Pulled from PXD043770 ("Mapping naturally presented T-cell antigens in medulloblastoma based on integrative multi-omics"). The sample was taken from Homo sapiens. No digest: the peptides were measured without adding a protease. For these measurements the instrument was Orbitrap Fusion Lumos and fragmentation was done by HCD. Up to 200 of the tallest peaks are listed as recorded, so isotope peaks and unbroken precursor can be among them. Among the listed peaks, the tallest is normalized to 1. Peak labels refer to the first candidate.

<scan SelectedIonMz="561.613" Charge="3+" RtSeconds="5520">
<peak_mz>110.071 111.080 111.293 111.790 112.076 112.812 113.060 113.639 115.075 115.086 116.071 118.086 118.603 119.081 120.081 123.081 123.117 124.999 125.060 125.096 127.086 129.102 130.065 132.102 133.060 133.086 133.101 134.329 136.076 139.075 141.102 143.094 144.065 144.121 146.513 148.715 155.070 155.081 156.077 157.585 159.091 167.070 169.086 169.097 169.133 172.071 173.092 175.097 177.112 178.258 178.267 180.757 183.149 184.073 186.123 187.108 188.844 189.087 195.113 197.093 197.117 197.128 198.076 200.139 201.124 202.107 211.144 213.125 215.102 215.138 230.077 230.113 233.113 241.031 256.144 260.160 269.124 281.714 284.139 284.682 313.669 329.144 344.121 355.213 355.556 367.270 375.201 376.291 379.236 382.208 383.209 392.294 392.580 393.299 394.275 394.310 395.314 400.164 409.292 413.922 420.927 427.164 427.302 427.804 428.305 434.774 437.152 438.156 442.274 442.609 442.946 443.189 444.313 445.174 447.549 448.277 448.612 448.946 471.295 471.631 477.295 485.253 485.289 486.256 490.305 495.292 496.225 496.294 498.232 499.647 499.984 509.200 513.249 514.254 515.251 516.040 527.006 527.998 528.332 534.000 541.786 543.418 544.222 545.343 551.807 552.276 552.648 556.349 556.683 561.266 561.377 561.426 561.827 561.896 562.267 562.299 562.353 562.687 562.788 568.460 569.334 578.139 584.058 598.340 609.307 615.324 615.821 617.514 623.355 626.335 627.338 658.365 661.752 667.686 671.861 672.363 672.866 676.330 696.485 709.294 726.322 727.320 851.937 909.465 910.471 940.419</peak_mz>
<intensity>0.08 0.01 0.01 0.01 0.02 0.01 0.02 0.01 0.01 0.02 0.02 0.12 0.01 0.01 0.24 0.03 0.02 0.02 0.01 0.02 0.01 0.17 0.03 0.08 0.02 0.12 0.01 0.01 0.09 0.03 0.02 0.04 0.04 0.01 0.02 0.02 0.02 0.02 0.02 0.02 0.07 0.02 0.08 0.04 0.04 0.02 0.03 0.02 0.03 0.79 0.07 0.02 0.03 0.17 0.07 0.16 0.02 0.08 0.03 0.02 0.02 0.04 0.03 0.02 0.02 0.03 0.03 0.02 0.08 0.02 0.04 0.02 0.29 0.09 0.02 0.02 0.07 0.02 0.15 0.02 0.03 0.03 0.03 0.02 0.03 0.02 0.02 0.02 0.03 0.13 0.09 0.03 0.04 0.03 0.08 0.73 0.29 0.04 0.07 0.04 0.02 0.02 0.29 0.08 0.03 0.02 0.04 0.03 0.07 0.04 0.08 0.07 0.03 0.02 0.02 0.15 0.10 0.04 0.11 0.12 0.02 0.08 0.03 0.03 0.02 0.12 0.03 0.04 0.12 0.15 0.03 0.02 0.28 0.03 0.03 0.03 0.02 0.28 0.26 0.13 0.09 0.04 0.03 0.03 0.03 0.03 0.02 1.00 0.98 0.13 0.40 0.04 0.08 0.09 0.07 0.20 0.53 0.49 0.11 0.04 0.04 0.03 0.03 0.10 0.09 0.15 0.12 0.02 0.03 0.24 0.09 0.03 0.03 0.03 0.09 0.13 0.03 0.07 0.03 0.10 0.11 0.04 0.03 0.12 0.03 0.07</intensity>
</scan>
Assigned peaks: 233.113: y2, 513.249: b5, 626.335: b6, 909.465: b8, 118.086: y1, 598.340: a6, 609.307: b6-NH3, 627.338: b6 isotope, 215.102: y2-H2O, 485.253: a5, 159.091: immonium W, 400.164: b4, 496.225: b5-NH3, 514.254: b5 isotope, 910.471: b8 isotope, 486.256: a5 isotope
Peptide: MPGNIIPWVDNNVDV
Probability correct: 0.90
Calculated monoisotopic mass: 1681.8134 Da | Intensity explained: 11% | Source protein: Neuronal pentraxin-2 (NPTX2, P47972) | Location: 398-412 | Taxon: Homo sapiens | Measured neutral mass: 1681.817 Da